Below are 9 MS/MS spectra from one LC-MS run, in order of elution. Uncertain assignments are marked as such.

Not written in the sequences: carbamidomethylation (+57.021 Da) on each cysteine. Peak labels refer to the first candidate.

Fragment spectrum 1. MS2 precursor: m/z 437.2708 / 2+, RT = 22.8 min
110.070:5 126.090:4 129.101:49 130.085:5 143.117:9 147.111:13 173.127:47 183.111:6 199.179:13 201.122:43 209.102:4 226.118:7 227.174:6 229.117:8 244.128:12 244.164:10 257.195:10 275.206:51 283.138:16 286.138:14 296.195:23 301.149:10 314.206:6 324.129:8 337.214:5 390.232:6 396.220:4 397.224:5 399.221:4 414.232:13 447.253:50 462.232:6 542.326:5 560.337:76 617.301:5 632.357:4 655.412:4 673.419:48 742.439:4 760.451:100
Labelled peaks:
| m/z | ion |
|---|---|
| 147.111 | y1 +K |
| 560.337 | y5 |
| 673.419 | y6 +L |
| 337.214 | y6++ |
| 760.451 | y7 +S |
| 201.122 | b2 +IS |
| 314.206 | b3 +L |
| 129.101 | y1-H2O |
| 130.085 | y1-NH3 |
| 542.326 | y5-H2O |
| 655.412 | y6-H2O |
| 742.439 | y7-H2O |
| 183.111 | b2-H2O |
| 296.195 | b3-H2O |
| 173.127 | a2 |
| 229.117 | internal-LD |
| 286.138 | internal-LDG |
| 301.149 | internal-DGK |
| 414.232 | internal-LDGK |
Top hit: ISLDGKIK [65%]

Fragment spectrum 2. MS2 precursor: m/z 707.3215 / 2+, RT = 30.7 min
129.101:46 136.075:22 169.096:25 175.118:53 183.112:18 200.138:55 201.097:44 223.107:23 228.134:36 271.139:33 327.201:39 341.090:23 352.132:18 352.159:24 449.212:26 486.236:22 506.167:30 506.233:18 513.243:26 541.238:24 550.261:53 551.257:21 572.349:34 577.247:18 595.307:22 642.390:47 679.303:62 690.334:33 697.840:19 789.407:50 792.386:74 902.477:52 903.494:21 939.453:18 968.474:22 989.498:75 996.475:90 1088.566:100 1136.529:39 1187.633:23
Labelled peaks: no ion series assigned
Top hit: unassigned

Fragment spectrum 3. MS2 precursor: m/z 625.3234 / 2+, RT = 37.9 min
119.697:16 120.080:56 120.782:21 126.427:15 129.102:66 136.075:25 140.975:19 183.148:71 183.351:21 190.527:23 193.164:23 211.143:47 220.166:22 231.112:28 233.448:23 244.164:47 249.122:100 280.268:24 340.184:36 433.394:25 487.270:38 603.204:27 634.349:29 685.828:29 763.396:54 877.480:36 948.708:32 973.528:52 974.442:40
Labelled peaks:
| m/z | ion |
|---|---|
| 244.164 | y2 +PK |
| 634.349 | y5 +LNY |
| 763.396 | y6 +E |
| 973.528 | y8 +PL |
| 487.270 | y8++ |
| 129.102 | y1-H2O |
| 249.122 | a2 |
| 340.184 | internal-PLE |
| 120.080 | immonium F |
| 136.075 | immonium Y |
Top hit: EFPLELNYPK [85%]

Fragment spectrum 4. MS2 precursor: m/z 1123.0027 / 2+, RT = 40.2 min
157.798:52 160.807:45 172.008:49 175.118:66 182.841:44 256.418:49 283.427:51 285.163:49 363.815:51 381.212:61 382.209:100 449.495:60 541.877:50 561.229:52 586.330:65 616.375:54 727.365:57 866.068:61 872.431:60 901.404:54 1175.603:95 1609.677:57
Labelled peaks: no ion series assigned
Top hit: no peptide assigned

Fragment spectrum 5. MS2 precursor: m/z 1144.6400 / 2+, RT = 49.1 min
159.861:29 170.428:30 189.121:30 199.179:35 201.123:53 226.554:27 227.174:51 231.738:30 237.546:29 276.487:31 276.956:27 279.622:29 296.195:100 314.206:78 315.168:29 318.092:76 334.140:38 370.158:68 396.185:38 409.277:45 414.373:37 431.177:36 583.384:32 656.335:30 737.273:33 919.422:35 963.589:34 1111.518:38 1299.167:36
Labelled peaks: no ion series assigned
Top hit: no peptide assigned

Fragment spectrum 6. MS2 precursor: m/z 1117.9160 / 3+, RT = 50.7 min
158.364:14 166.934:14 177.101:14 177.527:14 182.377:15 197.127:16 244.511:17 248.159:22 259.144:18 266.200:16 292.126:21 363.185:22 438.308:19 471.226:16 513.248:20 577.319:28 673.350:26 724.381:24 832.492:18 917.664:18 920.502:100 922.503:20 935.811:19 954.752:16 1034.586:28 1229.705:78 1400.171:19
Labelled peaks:
| m/z | ion |
|---|---|
| 248.159 | y2 +TK |
| 363.185 | y3 +D |
| 577.319 | y5 +TI |
| 724.381 | y6 +F |
| 920.502 | y8 +PV |
| 1229.705 | y11 +PVL |
| 197.127 | internal-PV |
| 292.126 | internal-SGF |
| 673.350 | internal-PVFTID |
Top hit: GVSGFAQDLNQNLNEFLFKPVLPVFTIDTK [60%]

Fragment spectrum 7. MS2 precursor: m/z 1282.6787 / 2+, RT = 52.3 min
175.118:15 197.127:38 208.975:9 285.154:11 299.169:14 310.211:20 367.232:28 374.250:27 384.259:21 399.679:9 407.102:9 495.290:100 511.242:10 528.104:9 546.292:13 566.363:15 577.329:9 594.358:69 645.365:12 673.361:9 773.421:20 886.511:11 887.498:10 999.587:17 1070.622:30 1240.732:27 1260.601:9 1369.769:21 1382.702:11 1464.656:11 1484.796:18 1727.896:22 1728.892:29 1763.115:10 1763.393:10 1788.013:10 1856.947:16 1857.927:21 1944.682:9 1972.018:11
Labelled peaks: no ion series assigned
Top hit: none found

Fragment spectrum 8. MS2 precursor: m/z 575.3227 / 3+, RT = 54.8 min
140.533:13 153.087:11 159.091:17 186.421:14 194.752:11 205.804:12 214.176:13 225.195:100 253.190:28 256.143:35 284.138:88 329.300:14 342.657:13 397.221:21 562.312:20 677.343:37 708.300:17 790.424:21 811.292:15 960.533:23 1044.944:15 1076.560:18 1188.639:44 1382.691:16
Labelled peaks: no ion series assigned
Top hit: no confident match

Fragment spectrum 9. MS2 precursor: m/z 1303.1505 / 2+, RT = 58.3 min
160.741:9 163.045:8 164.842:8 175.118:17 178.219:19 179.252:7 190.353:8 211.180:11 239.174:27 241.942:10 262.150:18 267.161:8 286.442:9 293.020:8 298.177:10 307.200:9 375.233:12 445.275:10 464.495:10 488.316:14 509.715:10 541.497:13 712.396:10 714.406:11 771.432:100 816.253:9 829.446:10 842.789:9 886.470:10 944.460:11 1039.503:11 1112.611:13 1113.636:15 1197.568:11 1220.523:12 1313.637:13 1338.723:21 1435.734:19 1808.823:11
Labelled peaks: no ion series assigned
Top hit: unassigned

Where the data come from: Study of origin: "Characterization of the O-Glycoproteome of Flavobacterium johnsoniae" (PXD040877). The sample derives from Flavobacterium johnsoniae UW101. The sample: strain: UW101; material: soluble fraction; extract: SDS-PAGE gel bands, trypsin digest. The sample was digested using trypsin. Mass spectrometer: Orbitrap Fusion Lumos.